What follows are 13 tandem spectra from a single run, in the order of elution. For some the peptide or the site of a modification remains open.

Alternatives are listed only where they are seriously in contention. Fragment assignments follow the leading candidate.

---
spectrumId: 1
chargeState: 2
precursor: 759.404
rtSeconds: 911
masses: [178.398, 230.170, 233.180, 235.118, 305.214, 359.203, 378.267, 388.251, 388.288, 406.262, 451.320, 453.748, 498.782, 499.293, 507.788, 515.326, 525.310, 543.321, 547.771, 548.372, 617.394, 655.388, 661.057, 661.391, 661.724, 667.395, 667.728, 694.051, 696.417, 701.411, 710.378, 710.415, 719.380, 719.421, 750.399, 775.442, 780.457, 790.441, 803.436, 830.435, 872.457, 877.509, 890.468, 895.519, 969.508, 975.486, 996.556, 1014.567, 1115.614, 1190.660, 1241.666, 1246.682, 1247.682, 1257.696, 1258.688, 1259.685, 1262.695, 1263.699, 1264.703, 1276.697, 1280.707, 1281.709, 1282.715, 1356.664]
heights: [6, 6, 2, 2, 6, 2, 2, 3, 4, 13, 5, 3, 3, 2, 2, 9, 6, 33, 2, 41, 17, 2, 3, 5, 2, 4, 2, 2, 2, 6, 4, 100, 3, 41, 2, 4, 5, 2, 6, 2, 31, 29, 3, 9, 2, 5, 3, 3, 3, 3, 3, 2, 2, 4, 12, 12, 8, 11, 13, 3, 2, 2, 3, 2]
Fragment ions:
710.415  parent-98^2
548.372  y2
543.321  b2
872.457  b5-98
877.509  y5-98
617.394  y3-98
406.262  b1
515.326  a2
525.310  b2-18
803.436  b4
305.214  tag ion
780.457  y4-98
975.486  y5
451.320  y1
775.442  a4
1014.567  y6-98
750.399  parent-18^2
507.788  y6-98^2
969.508  b6-98
547.771  y6-18^2
378.267  a1
235.118  internal-HP
Possible identities:
#1 [TMTpro]-THPYS[Phospho]PK[TMTpro] (confident)
Mods: a TMTpro tag on the N-terminus, phosphorylation on S5 and a TMTpro tag on K7; Intensity explained: 61%; Measured neutral mass: 1516.793 Da

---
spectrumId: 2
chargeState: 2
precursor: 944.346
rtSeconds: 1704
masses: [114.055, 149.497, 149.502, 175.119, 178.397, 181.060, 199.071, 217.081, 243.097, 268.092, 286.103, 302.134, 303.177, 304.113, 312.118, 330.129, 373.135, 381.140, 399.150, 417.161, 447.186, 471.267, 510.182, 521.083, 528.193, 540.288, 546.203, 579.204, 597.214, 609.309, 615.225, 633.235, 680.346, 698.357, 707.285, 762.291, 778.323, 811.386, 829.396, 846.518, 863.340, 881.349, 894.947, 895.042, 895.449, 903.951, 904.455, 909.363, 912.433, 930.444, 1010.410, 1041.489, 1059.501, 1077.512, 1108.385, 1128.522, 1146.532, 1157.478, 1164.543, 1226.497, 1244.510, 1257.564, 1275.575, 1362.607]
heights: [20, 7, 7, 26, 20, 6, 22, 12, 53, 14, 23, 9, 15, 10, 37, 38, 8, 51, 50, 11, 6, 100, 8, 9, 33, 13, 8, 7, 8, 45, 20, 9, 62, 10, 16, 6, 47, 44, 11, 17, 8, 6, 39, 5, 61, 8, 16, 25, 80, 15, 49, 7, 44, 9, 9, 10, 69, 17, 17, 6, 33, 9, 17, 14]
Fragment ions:
471.267  y4
243.097  b2
399.150  b4-18
1010.410  y9-98
778.323  y7-98
330.129  b3
312.118  b3-18
528.193  b5-18
1244.510  y11-98
175.119  y1
909.363  y8-98
286.103  internal-ESS-18
199.071  internal-ES-18
114.055  b1
615.225  b6-18
1157.478  y10-98
707.285  y6-98
303.177  y2
540.288  y5-98
217.081  internal-ES
417.161  b4
304.113  internal-ESS
1108.385  y9
633.235  b6
302.134  a3
546.203  b5
863.340  b8-18
881.349  b8
762.291  b7-18
Possible identities:
#1 [Acetyl]-AESSESFTMAS[Phospho]S[Phospho]PAQR (confident)
Mods: acetylation on the N-terminus, phosphorylation on S11 and phosphorylation on S12; Intensity explained: 49%; Measured neutral mass: 1886.677 Da

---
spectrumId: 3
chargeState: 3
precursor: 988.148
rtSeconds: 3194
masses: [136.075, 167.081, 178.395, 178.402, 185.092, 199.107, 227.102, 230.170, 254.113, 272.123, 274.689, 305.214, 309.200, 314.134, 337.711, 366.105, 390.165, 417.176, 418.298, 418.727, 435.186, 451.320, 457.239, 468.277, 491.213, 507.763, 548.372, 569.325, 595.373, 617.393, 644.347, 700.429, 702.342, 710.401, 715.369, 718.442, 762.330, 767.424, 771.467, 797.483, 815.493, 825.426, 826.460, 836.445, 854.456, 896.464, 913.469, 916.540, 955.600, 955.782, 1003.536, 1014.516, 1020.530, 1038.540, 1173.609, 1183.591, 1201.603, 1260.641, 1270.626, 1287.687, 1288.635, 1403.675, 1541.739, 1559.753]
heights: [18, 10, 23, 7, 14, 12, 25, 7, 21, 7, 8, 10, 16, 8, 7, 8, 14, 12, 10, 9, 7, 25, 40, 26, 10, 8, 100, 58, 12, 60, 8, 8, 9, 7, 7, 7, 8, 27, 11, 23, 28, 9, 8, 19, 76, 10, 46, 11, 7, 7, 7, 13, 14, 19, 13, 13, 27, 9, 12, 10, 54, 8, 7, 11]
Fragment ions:
548.372  y2
854.456  b5
617.393  y3-98
569.325  b2
1288.635  b9
913.469  y5
457.239  y5^2
815.493  y5-98
1201.603  b8
767.424  b4
468.277  b1
451.320  y1
227.102  internal-PE
254.113  internal-SPS-18
1038.540  b7
836.445  b5-18
136.075  Imm-Y
309.200  y3-98^2
185.092  internal-SP
1020.530  b7-18
390.165  internal-PEY
1173.609  a8
1183.591  b8-18
1014.516  y6
1270.626  b9-18
199.107  internal-TP
1559.753  b12
916.540  y6-98
167.081  internal-SP-18
491.213  internal-PEYT
305.214  tag ion
1260.641  a9
702.342  y9^2
1403.675  y9
274.689  y2^2
826.460  a5
507.763  y6^2
366.105  internal-PTS[Phospho]
314.134  internal-SPE
718.442  y4-98
272.123  internal-SPS
435.186  internal-SPSY
1541.739  b12-18
715.369  y3
Possible identities:
#1 [TMTpro]-YTPTSPSYSPSSPEYTPTS[Phospho]PK[TMTpro] (confident)
Mods: a TMTpro tag on the N-terminus, phosphorylation on S19 and a TMTpro tag on K21; Intensity explained: 82%; Measured neutral mass: 2961.422 Da

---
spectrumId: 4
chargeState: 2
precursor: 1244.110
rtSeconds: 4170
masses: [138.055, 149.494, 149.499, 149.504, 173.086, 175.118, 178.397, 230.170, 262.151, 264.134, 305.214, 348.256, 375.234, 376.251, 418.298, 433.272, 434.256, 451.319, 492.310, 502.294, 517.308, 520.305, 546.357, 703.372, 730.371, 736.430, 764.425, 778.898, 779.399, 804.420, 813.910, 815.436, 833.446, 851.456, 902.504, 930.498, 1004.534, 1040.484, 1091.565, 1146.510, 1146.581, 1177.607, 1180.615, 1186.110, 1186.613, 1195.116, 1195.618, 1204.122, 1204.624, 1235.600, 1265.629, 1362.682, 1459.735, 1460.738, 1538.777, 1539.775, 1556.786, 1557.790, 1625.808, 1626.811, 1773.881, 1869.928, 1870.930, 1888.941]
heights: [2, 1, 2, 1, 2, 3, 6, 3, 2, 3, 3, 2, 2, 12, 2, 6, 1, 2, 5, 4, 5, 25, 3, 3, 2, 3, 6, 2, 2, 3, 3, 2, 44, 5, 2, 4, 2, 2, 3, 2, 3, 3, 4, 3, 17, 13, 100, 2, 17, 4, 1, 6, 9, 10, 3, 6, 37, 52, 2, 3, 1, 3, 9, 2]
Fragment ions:
1557.790  y16 13C
833.446  b6-98
1556.786  y16
520.305  b3
1195.116  parent-98^2
376.251  b1
1460.738  y15 13C
1459.735  y15
433.272  b2
1362.682  y14
1539.775  y16-17
764.425  b5
517.308  y5
492.310  a3
930.498  b7-98
502.294  b3-18
1235.600  parent-17^2
305.214  tag ion
1869.928  y19-98
175.118  y1
1626.811  y17-98 13C
1538.777  y16-18
736.430  a5
703.372  y7
804.420  y8
1091.565  y11
262.151  y2
348.256  a1
1625.808  y17-98
1004.534  y10
730.371  y15^2
779.399  y16^2 13C
778.898  y16^2
375.234  y3
1265.629  y13
Possible identities:
#1 [TMTpro]-AGSPFS[Phospho]PPPSSSSLTGEAAISR (confident)
Mods: a TMTpro tag on the N-terminus and phosphorylation on S6; Intensity explained: 59%; Measured neutral mass: 2486.205 Da

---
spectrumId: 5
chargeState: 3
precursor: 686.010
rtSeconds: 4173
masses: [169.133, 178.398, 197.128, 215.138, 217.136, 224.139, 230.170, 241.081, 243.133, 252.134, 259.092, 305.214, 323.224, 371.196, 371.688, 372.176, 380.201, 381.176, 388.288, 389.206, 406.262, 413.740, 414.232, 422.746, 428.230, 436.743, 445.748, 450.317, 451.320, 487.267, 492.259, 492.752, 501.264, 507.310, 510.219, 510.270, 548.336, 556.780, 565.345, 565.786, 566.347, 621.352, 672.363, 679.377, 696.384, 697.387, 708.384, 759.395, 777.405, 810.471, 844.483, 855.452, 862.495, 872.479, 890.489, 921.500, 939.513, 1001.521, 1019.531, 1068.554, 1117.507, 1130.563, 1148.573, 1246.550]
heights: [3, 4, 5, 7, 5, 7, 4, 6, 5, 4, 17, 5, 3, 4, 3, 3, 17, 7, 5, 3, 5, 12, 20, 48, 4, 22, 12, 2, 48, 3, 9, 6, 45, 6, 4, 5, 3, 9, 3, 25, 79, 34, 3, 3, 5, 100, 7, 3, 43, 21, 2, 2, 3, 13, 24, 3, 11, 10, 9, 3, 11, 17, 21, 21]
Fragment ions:
697.387  y3
566.347  y2
451.320  y1
777.405  b5-98
621.352  b3
890.489  b6-98
810.471  y4
1148.573  b8-98
1246.550  b8
259.092  internal-EE
939.513  y5
1117.507  b7
1019.531  b7-98
215.138  internal-LE-28
708.384  b4
507.310  b2
241.081  internal-EE-18
406.262  b1
243.133  internal-LE
305.214  tag ion
679.377  y3-18
372.176  internal-LEE
1068.554  y6
921.500  y5-18
548.336  y2-18
Possible identities:
#1 [TMTpro]-TTNSS[Phospho]LEEIMDK[TMTpro] (probable)
Mods: a TMTpro tag on the N-terminus, phosphorylation on S5 and a TMTpro tag on K12; Intensity explained: 58%; Measured neutral mass: 2055.008 Da

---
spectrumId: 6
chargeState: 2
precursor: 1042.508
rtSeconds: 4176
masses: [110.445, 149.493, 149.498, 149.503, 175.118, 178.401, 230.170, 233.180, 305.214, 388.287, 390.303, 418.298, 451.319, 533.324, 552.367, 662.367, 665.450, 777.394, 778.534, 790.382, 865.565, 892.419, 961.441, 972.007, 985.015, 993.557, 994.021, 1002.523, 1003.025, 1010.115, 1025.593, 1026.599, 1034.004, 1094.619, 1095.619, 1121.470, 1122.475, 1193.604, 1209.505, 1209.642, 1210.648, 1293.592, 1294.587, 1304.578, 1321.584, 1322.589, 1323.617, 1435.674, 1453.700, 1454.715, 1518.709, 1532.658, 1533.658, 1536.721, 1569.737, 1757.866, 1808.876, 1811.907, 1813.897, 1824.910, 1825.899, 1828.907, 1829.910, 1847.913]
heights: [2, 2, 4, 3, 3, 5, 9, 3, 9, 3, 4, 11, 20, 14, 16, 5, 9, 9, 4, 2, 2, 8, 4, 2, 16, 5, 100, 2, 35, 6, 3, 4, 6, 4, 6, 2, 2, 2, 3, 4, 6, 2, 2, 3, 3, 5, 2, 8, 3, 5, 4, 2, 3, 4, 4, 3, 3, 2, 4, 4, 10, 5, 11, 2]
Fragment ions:
451.319  y1
552.367  y2
533.324  b2
418.298  b1
777.394  b4
665.450  y3
305.214  tag ion
892.419  b5
1210.648  y8-98 13C
1034.004  parent-17^2
1322.589  b9-98 13C
662.367  b3
1209.642  y8-98
961.441  b6-98
778.534  y4
1094.619  y7-98
1026.599  y6 13C
390.303  a1
1025.593  y6
1321.584  b9-98
1533.658  b10 13C
865.565  y5
1122.475  b7-98 13C
1121.470  b7-98
1532.658  b10
Possible identities:
#1 [TMTpro]-LDEDDS[Phospho]C[Carbamidomethyl]SLLTK[TMTpro] (confident)
Mods: a TMTpro tag on the N-terminus, phosphorylation on S6, carbamidomethylation on C7 and a TMTpro tag on K12; Intensity explained: 35%; Measured neutral mass: 2083.001 Da

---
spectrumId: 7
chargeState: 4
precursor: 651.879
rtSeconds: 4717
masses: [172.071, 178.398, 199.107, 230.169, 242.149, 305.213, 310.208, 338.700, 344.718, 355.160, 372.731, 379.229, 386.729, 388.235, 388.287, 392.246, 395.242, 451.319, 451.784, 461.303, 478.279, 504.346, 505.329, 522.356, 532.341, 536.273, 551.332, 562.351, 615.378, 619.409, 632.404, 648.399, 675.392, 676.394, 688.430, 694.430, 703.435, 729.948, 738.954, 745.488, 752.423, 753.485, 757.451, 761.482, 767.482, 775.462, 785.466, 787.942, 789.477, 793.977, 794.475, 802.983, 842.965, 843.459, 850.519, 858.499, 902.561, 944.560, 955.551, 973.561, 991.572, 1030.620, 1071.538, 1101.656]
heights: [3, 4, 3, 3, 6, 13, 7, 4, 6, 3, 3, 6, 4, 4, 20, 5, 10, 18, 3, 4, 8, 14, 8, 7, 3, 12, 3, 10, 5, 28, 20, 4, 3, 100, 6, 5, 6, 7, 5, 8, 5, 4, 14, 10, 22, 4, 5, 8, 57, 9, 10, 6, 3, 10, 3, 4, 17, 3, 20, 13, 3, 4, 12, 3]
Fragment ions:
676.394  b4
789.477  b5
619.409  y3
767.482  b9^2
632.404  internal-QAK[TMTpro]
451.319  y1
902.561  b6
504.346  y2-18
305.213  tag ion
973.561  y7-98
1071.538  y7
536.273  y7^2
562.351  b3
761.482  a5
843.459  y10-17^2
787.942  y9^2
745.488  internal-LQAK[TMTpro]
505.329  b2
310.208  y3^2
522.356  y2
242.149  internal-LQ
688.430  y4-98
703.435  y8-98^2
344.718  y4-98^2
802.983  y10-98^2
738.954  y9-98^2
392.246  b1
752.423  y8^2
648.399  a4
388.235  y5-98^2
775.462  y5-98
1030.620  b7
944.560  b13-98^2
1101.656  b8
172.071  internal-GN
199.107  internal-PT
842.965  y10-18^2
Possible identities:
#1 [TMTpro]-SLGNILQAK[TMTpro]PTSS[Phospho]PAK[TMTpro] (confident)
Mods: a TMTpro tag on the N-terminus, a TMTpro tag on K9, phosphorylation on S13 and a TMTpro tag on K16; Intensity explained: 73%; Measured neutral mass: 2603.487 Da

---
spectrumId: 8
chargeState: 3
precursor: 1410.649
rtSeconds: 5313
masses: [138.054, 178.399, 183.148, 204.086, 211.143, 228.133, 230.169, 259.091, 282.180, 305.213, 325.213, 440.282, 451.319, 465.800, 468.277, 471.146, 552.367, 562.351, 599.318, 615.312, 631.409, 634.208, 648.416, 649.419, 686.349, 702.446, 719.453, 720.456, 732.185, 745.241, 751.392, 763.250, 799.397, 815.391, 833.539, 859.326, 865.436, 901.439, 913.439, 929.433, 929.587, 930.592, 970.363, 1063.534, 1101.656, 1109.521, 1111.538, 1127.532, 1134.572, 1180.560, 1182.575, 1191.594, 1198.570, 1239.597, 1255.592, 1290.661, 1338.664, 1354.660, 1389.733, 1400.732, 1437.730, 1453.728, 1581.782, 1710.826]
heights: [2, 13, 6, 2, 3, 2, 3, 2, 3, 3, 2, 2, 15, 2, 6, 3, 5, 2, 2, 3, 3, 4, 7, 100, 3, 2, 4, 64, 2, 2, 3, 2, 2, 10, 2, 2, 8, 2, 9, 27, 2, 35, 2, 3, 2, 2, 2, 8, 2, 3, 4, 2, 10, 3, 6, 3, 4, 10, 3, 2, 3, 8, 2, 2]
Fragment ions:
649.419  y3
720.456  y4
930.592  y6
929.433  b5
451.319  y1
1198.570  b8
815.391  b4
1354.660  b10
865.436  b5-64
1453.728  b11
1127.532  b7
468.277  b1
183.148  internal-PI-28
1255.592  b9
552.367  y2
615.312  b2
751.392  b4-64
631.409  y3-18
211.143  internal-PI
686.349  b3
305.213  tag ion
1180.560  b8-18
282.180  internal-PIA
1290.661  b10-64
1389.733  b11-64
1063.534  b7-64
1101.656  y8
1191.594  b9-64
325.213  y3^2
465.800  y6^2
1134.572  b8-64
1581.782  b12
440.282  a1
833.539  y5
702.446  y4-18
901.439  a5
259.091  internal-EE
1400.732  y11-98
1710.826  b13
1109.521  b7-18
228.133  internal-VQ
Possible identities:
#1 [TMTpro]-YM[Oxidation]AENPTAGVVQEEEEDNLEYDS[Phospho]DGNPIAPTK[TMTpro] (probable)
Mods: a TMTpro tag on the N-terminus, oxidation on M2, phosphorylation on S23 and a TMTpro tag on K32; Intensity explained: 83%; Measured neutral mass: 4228.925 Da

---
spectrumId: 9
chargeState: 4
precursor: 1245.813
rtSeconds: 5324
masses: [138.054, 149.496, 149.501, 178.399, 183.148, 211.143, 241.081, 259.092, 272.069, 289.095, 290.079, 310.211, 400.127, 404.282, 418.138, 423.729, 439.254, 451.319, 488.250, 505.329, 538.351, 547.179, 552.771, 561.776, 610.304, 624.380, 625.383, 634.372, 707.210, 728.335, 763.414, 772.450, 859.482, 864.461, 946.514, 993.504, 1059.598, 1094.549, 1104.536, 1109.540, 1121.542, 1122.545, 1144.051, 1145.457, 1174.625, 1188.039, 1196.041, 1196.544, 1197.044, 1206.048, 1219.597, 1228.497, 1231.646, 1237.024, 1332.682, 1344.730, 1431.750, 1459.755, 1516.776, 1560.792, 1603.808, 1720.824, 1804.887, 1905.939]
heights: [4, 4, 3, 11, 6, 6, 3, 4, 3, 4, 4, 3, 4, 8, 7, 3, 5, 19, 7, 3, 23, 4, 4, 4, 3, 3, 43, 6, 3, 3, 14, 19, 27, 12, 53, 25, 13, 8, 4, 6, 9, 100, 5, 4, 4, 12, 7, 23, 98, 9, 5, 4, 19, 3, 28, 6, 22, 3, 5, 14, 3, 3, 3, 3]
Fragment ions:
1122.545  b7
946.514  y6
625.383  y3
1332.682  b9
859.482  y5
993.504  b6
538.351  y2
1431.750  b10
772.450  y4
451.319  y1
1231.646  y9
763.414  b4
1560.792  b11
1059.598  y7
864.461  b5
404.282  b1
1094.549  a7
418.138  internal-EC[Carbamidomethyl]Q
183.148  internal-PI-28
1109.540  y20^2
1344.730  y10
211.143  internal-PI
634.372  b3
1144.051  y21-98^2
1219.597  b8
439.254  internal-EPIV
1516.776  y12
259.092  internal-EE
1174.625  y8
1104.536  b7-18
289.095  internal-C[Carbamidomethyl]Q
400.127  internal-EC[Carbamidomethyl]Q-18
547.179  internal-EC[Carbamidomethyl]QE
290.079  internal-EC[Carbamidomethyl]
310.211  internal-PIV
1459.755  y11
505.329  b2
272.069  internal-EC[Carbamidomethyl]-18
1905.939  y17
241.081  internal-EE-18
1720.824  b12
1804.887  y16
1603.808  y13
Possible identities:
#1 [TMTpro]-VTEETEEPIVEC[Carbamidomethyl]QEC[Carbamidomethyl]ETEVS[Phospho]PSQTGGSSGDLGDISSFSSK[TMTpro] (probable)
Mods: a TMTpro tag on the N-terminus, carbamidomethylation on C12, carbamidomethylation on C15, phosphorylation on S20 and a TMTpro tag on K40; Intensity explained: 71%; Measured neutral mass: 4979.223 Da

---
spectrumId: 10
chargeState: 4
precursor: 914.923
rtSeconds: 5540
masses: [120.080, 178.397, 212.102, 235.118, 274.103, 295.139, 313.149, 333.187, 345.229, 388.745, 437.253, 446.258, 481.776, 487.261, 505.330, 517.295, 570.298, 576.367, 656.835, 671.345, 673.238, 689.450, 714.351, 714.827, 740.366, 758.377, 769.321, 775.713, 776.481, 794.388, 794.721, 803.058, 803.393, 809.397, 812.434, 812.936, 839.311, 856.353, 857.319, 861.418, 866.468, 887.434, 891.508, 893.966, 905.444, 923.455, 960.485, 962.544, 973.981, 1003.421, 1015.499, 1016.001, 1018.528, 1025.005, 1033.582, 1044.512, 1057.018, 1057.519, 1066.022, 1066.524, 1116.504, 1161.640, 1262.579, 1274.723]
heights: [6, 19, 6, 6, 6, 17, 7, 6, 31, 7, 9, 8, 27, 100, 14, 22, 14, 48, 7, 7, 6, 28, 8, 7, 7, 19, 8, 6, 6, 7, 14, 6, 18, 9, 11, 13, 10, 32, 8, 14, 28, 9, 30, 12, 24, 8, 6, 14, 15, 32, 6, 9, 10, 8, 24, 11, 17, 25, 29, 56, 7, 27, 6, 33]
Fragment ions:
487.261  y5
1066.524  b17-98^2 13C
576.367  b3
1274.723  b10
1003.421  y9
856.353  y8
891.508  b6
1066.022  b17-98^2
689.450  b4
1161.640  b9
905.444  y9-98
1033.582  b8
758.377  y8-98
973.981  b15^2
505.330  b2
962.544  b7
570.298  y6-98
812.936  b13^2 13C
893.966  b14^2
812.434  b13^2
1018.528  y10-98
1016.001  b16-18^2 13C
769.321  y7
1116.504  y10
313.149  internal-PGGT
714.827  y14^2
671.345  y7-98
776.481  b5
673.238  internal-PHDYC[Carbamidomethyl]
120.080  Imm-F
212.102  internal-PGG
1015.499  b16-18^2
274.103  internal-SDA
235.118  internal-PH
1262.579  b21-17^2
333.187  y3
Possible identities:
#1 [TMTpro]-TVAISDAAQLPHDYC[Carbamidomethyl]TT[Phospho]PGGTLFSTT[Phospho]PGGTR (possible)
#2 [TMTpro]-TVAISDAAQLPHDYC[Carbamidomethyl]T[Phospho]TPGGTLFSTT[Phospho]PGGTR (unlikely)
Too few site-determining ions to place the modification firmly.
Measured neutral mass: 3655.663 Da

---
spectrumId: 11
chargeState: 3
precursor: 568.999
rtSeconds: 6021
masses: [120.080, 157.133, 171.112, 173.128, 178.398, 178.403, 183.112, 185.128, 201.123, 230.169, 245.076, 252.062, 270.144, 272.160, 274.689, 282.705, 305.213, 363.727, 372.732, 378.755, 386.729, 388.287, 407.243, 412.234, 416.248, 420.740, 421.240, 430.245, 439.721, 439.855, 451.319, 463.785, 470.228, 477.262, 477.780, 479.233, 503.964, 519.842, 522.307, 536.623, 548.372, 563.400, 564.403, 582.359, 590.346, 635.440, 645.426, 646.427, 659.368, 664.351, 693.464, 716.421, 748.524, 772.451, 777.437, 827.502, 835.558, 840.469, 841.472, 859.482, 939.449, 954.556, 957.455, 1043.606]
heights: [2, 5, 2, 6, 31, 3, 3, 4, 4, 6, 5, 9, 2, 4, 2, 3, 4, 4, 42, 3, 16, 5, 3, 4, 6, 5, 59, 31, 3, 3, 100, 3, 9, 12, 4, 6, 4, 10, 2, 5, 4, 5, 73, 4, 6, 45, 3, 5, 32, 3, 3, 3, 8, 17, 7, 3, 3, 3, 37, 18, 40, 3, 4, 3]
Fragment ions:
451.319  y1
564.403  y2
635.440  y3
939.449  b6-18
659.368  b4-98
859.482  b6-98
772.451  b5-98
477.262  b2
748.524  y4
590.346  b3
173.128  internal-LS-28
157.133  internal-LA-28
201.123  internal-LS
185.128  internal-LA
957.455  b6
305.213  tag ion
272.160  internal-SLA
1043.606  b8-98
835.558  y5
282.705  y2^2
183.112  internal-LS-18
Possible identities:
#1 [TMTpro]-GDLS[Phospho]LSLALK[TMTpro] (confident)
Mods: a TMTpro tag on the N-terminus, phosphorylation on S4 and a TMTpro tag on K10; Intensity explained: 51%; Measured neutral mass: 1703.975 Da

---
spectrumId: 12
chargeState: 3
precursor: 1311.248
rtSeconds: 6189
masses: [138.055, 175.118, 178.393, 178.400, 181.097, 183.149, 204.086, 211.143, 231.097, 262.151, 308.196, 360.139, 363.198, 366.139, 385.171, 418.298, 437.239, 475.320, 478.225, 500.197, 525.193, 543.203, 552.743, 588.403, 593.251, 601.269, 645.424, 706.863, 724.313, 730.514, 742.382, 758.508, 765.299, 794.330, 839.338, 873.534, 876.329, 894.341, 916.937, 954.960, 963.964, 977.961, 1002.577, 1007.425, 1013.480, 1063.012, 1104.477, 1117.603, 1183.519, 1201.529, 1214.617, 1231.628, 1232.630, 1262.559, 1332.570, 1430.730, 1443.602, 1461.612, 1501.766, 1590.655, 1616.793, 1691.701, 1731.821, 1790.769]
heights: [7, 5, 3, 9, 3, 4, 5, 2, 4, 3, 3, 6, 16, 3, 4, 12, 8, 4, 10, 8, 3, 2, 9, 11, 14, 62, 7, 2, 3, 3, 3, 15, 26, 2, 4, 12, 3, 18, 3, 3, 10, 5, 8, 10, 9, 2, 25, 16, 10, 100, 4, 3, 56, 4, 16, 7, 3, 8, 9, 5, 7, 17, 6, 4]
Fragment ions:
1201.529  y11
601.269  y11^2
1232.630  b9
765.299  y7
1104.477  y10
894.341  y8
1691.701  y15
363.198  y3
1332.570  y12
1117.603  b8
758.508  b5
593.251  y5
418.298  b1
873.534  b6
588.403  b3
478.225  y4
1183.519  y11-18
1007.425  y9
1501.766  b12
552.743  y10^2
1461.612  y13
437.239  internal-PPLE
500.197  internal-PTADD
1002.577  b7
645.424  b4
1430.730  b11
1616.793  b13
360.139  internal-TEE
1731.821  b14
175.118  y1
1590.655  y14
1790.769  y16
231.097  internal-TE
475.320  b2
183.149  internal-PL-28
1214.617  b9-18
385.171  internal-DPTA
308.196  internal-PPL
262.151  y2
1443.602  y13-18
876.329  y8-18
730.514  a5
211.143  internal-PL
Possible identities:
#1 [TMTpro]-LGLGIDEDDPTADDTS[Phospho]AAVTEEMPPLEGDDDTSR (probable)
#2 [TMTpro]-LGLGIDEDDPTADDT[Phospho]SAAVTEEMPPLEGDDDTSR (unlikely)
Too few site-determining ions to place the modification firmly.
Mods: a TMTpro tag on the N-terminus and phosphorylation on S16; Intensity explained: 87%; Measured neutral mass: 3930.722 Da

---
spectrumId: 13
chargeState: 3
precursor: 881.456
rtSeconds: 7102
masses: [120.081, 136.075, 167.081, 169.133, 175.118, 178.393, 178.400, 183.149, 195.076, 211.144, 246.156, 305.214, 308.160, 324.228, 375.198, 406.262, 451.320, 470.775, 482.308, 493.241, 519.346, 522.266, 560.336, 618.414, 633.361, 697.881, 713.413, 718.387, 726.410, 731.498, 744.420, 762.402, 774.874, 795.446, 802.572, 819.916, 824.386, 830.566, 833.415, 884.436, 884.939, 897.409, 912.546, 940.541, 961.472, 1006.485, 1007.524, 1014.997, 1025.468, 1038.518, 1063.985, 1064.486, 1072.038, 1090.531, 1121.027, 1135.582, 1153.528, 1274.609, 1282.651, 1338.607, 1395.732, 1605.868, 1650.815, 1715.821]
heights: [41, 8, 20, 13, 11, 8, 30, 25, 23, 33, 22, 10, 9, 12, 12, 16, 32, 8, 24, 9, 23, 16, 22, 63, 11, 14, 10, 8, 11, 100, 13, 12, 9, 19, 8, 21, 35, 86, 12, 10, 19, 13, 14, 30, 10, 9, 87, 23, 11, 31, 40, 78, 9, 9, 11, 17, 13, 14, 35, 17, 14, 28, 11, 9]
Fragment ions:
731.498  b4
830.566  b5
618.414  b3
120.081  Imm-F
519.346  b2
246.156  y2
1338.607  y11
522.266  y4
406.262  b1
1274.609  y11-64
1153.528  y9
897.409  y7
375.198  y3
833.415  y7-64
175.118  y1
1025.468  y8
305.214  tag ion
961.472  y8-64
774.874  y13^2
802.572  a5
718.387  y6-64
Possible identities:
#1 [TMTpro]-TIVLVPS[Phospho]PLGQQQDM[Oxidation]IFEAR (confident)
Mods: a TMTpro tag on the N-terminus, phosphorylation on S7 and oxidation on M15; Intensity explained: 36%; Measured neutral mass: 2641.346 Da

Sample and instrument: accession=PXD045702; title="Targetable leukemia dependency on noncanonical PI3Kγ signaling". Origin (species): Homo sapiens. The study examines the dependency of acute leukemia cells on noncanonical PI3Kγ signaling, including PAK1 as a substrate, and the effects of the PI3Kγ inhibitor eganelisib. These runs are two injections of one TMTpro-18plex multiplexed phosphopeptide-enriched sample, so the conditions are mixed within each run. Sample conditions: extract: phosphopeptide enrichment (Fe-NTA). The digest was prepared with trypsin. Spectra from Orbitrap Fusion Lumos, fragmentation method HCD.